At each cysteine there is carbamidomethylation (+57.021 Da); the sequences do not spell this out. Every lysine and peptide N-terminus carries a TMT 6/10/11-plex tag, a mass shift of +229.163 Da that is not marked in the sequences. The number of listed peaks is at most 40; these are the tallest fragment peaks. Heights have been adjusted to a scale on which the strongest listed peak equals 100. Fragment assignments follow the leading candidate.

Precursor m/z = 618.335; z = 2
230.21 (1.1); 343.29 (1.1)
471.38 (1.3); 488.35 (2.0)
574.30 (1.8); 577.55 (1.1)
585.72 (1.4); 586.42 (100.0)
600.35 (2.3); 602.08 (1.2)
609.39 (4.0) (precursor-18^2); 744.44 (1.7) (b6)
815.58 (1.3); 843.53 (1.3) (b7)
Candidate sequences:
* GSAEAVVM[+15.9949]AR (fairly high)
Modified residues: oxidation on M8; Calculated monoisotopic mass: 1234.6543 Da; Protein: NEDD4-binding protein 1 (N4BP1, O75113); Location: 122-131; Protein's organism: Homo sapiens; Measured neutral mass: 1234.655 Da; Order not fixed by the main ion series: G1-V6, M8-R10

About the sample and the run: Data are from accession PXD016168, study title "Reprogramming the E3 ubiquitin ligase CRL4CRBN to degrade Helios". This one is from Homo sapiens. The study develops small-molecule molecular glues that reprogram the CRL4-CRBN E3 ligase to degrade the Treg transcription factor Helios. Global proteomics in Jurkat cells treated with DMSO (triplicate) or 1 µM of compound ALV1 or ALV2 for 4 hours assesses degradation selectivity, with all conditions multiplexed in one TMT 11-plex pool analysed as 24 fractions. Conditions of this sample: run type: fraction series; strain: Jurkat; material: cells; health: T-cell acute lymphoblastic leukemia cell line; time: 4 hours; tmt channels: vehicle (DMSO) x3, ALV1 1 µM, ALV2 1 µM; fraction: 11. enzyme=trypsin. How were the spectra acquired? On Orbitrap Fusion Lumos, using CID. Low-resolution MS/MS; allow 0.5 m/z on fragment masses.